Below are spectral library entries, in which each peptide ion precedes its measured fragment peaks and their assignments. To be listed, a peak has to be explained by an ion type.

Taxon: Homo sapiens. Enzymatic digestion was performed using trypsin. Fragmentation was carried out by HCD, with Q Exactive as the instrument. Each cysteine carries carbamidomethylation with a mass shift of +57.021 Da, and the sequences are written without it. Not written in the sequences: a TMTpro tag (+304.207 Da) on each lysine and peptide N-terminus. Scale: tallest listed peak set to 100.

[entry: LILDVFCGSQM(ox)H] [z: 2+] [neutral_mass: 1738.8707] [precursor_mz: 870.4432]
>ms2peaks
101.071	10% Imm-Q,
110.072	67% Imm-H,
120.081	33% Imm-F,
156.077	100% y(1),
216.098	4% internal SQ,
218.059	7% internal CG,
229.119	4% internal LD,
239.114	36% y(2)-CH4SO,
273.120	3% internal GSQ,
276.102	2% internal QM(ox),
285.102	11% y(2)-H2O,
287.081	5% internal CGS-H2O,
303.112	16% y(2),
305.092	6% internal CGS,
305.215	17% intact tag,
308.106	6% internal FC,
328.187	2% internal LDV,
342.203	5% internal ILD,
365.128	2% internal FCG,
367.173	3% y(3)-CH4SO,
390.304	20% a(1),
413.160	4% y(3)-H2O,
414.144	5% y(3)-NH3,
418.299	63% b(1),
433.151	5% y(7)-NH3++,
441.272	2% internal ILDV,
454.205	5% y(4)-CH4SO,
503.388	5% a(2),
511.226	9% y(5)-CH4SO,
518.204	2% y(4),
531.383	45% b(2),
575.225	3% y(5),
616.472	2% a(3),
644.467	22% b(3),
671.257	9% y(6)-CH4SO,
735.256	3% y(6),
759.494	99% b(4),
818.326	8% y(7)-CH4SO,
830.567	7% a(5),
838.445	7% precursor-CH4SO++,
858.563	53% b(5),
882.321	2% y(7),
917.394	5% y(8)-CH4SO,
977.637	5% a(6),
1005.632	25% b(6),
1032.417	2% y(9)-CH4SO,
1137.669	3% a(7),
1145.508	2% y(10)-CH4SO,
1165.662	5% b(7),
1222.685	4% b(8),
1258.587	2% y(11)-CH4SO,
1291.700	3% b(9)-H2O,
1309.719	5% b(9),
1437.775	2% b(10)
//
Confidence in the match: 99%